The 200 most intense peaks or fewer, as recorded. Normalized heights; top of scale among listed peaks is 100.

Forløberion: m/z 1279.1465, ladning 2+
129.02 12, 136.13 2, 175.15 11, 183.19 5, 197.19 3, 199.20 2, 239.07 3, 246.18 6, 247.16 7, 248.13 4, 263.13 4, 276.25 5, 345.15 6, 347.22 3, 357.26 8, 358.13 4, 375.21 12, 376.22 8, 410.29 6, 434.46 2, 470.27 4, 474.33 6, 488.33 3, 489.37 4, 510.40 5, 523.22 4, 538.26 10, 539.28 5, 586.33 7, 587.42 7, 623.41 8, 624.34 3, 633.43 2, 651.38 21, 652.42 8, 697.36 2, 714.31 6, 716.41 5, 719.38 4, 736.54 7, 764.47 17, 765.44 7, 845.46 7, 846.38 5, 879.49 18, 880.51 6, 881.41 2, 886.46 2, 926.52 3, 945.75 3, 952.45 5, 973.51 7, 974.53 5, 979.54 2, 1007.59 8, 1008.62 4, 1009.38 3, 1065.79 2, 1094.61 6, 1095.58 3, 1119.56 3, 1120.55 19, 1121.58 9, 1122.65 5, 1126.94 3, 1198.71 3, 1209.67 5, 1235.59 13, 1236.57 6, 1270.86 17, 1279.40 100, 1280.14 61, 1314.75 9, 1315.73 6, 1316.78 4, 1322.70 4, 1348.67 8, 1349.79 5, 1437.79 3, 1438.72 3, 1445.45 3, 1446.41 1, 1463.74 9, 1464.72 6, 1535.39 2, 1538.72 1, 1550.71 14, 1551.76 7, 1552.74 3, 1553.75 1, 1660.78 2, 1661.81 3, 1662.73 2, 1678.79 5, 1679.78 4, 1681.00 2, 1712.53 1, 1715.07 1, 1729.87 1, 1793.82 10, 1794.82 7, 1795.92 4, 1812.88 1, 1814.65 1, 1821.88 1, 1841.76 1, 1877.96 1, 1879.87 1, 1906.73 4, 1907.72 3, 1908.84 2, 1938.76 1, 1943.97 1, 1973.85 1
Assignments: 175.15 y1+ +R, 246.18 y2+ +A, 345.15 y3+ +V, 474.33 y4+ +E, 587.42 y5+ +L, 716.41 y6+ +E, 845.46 y7+ +E, 973.51 y8+ +Q, 1120.55 y9+ +F, 1235.59 y10+ +D, 1348.67 y11+ +L, 1463.74 y12+ +D, 1550.71 y13+ +S, 1678.79 y14+ +Q, 1793.82 y15+ +D, 276.25 b2+ +KF, 375.21 b3+ +V, 538.26 b4+ +Y, 651.38 b5+ +L, 764.47 b6+ +L, 879.49 b7+ +D, 1007.59 b8+ +Q, 1094.61 b9+ +S, 1209.67 b10+ +D, 1322.70 b11+ +L, 1437.79 b12+ +D, 719.38 b12++, 1841.76 b15+ +FQE, 1660.78 y14-H2O+, 1661.81 y14-NH3+, 357.26 b3-H2O+, 633.43 b5-H2O+, 347.22 a3+, 510.40 a4+, 623.41 a5+, 979.54 a8+, 136.13 imm(Y), 652.42 b5+ 13C, 765.44 b6+ 13C, 846.38 y7+ 13C, 880.51 b7+ 13C, 974.53 y8+ 13C, 1008.62 b8+ 13C, 1095.58 b9+ 13C, 1121.58 y9+ 13C, 1236.57 y10+ 13C, 1349.79 y11+ 13C, 1438.72 b12+ 13C, 1464.72 y12+ 13C, 1551.76 y13+ 13C, 1662.73 y14-NH3+ 13C, 1679.78 y14+ 13C, 1794.82 y15+ 13C
Peptide candidates: {"KFVYLLDQSDLDFQEELEVAR": "secure"}
Modifications: none
Error: +1.4 ppm
Explained intensity: 50%
Bond coverage: 19 of 20
Source protein: Ras GTPase-activating-like protein IQGAP2 (IQGAP2, Q13576)
Location: 786-806
Organism: Homo sapiens
Order taken from the database: K1-F2

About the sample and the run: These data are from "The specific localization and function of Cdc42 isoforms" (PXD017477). Taxonomy: Homo sapiens. The proteins underwent trypsin digestion. Fragmentation by HCD; spectra measured on Orbitrap Fusion. Low-resolution MS/MS; allow 0.5 m/z on fragment masses.